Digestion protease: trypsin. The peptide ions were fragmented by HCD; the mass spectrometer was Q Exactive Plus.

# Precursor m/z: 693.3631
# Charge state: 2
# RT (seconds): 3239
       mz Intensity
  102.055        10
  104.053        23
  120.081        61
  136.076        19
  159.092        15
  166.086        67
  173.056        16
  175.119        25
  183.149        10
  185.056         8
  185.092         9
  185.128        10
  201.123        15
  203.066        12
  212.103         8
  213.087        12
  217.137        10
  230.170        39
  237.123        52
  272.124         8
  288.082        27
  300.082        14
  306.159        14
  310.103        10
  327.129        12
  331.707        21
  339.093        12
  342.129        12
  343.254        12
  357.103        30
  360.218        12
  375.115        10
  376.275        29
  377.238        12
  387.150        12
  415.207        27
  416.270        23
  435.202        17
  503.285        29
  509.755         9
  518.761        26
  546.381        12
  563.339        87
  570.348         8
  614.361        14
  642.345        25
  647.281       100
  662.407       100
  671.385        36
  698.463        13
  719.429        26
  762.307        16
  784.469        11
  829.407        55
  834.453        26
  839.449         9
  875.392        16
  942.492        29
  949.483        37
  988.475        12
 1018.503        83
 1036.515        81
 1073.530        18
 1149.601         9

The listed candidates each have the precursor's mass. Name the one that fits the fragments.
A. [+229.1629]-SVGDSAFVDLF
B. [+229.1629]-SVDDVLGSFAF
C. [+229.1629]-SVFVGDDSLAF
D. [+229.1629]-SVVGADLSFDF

Candidate C. Match counts for b and y ions: 2 for A, 4 for B, 10 for C and 2 for D.

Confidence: 99%
Annotation: b4 at 662.407, b3 at 563.339, b8-H2O at 1018.503, b8 at 1036.515, y1 at 166.086, Imm-F at 120.081, y2 at 237.123, cleaved tag at 230.170, b7 at 949.483, GDD internal at 288.082, b6 at 834.453, b5 at 719.429, b2 at 416.270, GD internal at 173.056, SL internal at 201.123, VGDD internal at 387.150, DS internal at 203.066, LA internal at 185.128, GDDS internal at 375.115, b9 at 1149.601, VGD internal at 272.124, DS-H2O internal at 185.056